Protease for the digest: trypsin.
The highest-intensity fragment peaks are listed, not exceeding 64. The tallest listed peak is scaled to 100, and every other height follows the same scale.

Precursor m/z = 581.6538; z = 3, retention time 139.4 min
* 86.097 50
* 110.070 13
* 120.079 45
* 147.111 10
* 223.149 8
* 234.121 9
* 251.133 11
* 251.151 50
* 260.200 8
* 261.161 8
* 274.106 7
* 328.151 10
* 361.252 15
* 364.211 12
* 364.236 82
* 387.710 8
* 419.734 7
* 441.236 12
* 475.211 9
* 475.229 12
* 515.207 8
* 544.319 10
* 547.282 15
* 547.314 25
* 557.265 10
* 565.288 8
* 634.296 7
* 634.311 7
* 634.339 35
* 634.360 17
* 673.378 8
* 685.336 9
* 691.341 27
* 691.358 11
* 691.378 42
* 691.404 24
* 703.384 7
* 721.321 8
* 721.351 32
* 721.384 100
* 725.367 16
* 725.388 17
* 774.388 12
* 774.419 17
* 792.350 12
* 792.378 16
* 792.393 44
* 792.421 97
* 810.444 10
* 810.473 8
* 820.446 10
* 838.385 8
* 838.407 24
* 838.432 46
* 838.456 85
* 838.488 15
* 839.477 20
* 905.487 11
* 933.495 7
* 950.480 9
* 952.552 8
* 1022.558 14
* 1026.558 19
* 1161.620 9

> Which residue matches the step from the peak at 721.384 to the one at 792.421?
Taking the difference yields 71.037, in agreement with alanine (A), residue mass 71.037.

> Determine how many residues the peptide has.
Residue count: 16.

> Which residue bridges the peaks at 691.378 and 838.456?
The gap comes to 147.078. The residue that fits is phenylalanine (F), residue mass 147.068.

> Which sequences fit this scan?
IHIPTEFLASSGETIK - 99%

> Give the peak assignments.
147.111 [y1] | 260.200 [y2] | 361.252 [y3] | 547.314 [y5] | 634.339 [y6] | 721.384 [y7] | 792.421 [y8] | 905.487 [y9] | 251.151 [b2] | 364.236 [b3] | 691.378 [b6] | 838.456 [b7] | 419.734 [b7^2+] | 1022.558 [b9] | 703.384 [y7-H2O] | 774.388 [y8-H2O] | 387.710 [y8-H2O^2+] | 544.319 [b5-H2O] | 673.378 [b6-H2O] | 820.446 [b7-H2O] | 933.495 [b8-H2O] | 223.149 [a2] | 261.161 [internal-FL] | 274.106 [internal-SGE] | 328.151 [internal-PTE] | 441.236 [internal-IPTE] | 475.229 [internal-PTEF] | 86.097 [Imm-L/I] | 110.070 [Imm-H] | 120.079 [Imm-F]

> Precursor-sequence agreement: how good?
Calculated m/z 581.6490 implies an error of +8.3 ppm.

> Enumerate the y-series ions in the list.
y1, y2, y3, y5, y6, y7, y8 and y9.

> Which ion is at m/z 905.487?
You are looking at y9 at m/z 905.487, which corresponds to the last 9 residues (LASSGETIK), charge 1+.